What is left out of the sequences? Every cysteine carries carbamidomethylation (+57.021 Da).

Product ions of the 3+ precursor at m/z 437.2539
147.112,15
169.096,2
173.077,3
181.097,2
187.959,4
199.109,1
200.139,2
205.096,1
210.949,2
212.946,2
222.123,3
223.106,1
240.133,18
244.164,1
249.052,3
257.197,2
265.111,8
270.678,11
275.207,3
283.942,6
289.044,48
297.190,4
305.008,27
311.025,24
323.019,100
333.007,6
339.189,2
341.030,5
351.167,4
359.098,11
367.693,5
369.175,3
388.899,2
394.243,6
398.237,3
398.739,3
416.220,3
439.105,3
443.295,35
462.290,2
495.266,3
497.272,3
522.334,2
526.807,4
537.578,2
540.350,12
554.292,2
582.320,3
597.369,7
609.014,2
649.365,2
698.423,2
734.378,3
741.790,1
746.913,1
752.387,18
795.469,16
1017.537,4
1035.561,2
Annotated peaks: 147.112 y(1) +K, 275.207 y(2) +K, 443.295 y(4) +PA, 540.350 y(5) +P, 270.678 y(5)^2, 597.369 y(6) +G, 698.423 y(7) +T, 795.469 y(8) +P, 398.237 y(8)^2, 462.290 y(9)^2 +K, 526.807 y(10)^2 +E, 582.320 b(11)^2, 257.197 y(2)-18, 240.133 b(2)-18, 369.175 b(3)-18, 497.272 b(4)-18, 752.387 b(7)-18, 1017.537 b(10)-18, 297.190 internal PAK, 394.243 internal PPAK, 398.739 y(8)^2 iso1
Sequence: EKEKPTGPPAKK, very high, 99%
PTMs: none
Formula: C58H100N16O18
Monoisotopic mass: 1308.7402 Da
Error: -0.2 ppm
Backbone bonds with an ion: 9 of 11
Source protein: Allograft inflammatory factor 1 (AIF1, P55008)
Location: 130-141
Taxon: Homo sapiens
Neutral mass: 1308.740 Da
Residues whose order the peaks leave open: E1-K2, P9-A10

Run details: The sample under study is from Homo sapiens. Conditions of this sample: material: kidney glomeruli (laser-microdissected, FFPE biopsy); clinical group: membranous nephropathy. Enzyme used for proteolysis: trypsin. Instrument of acquisition: Q Exactive.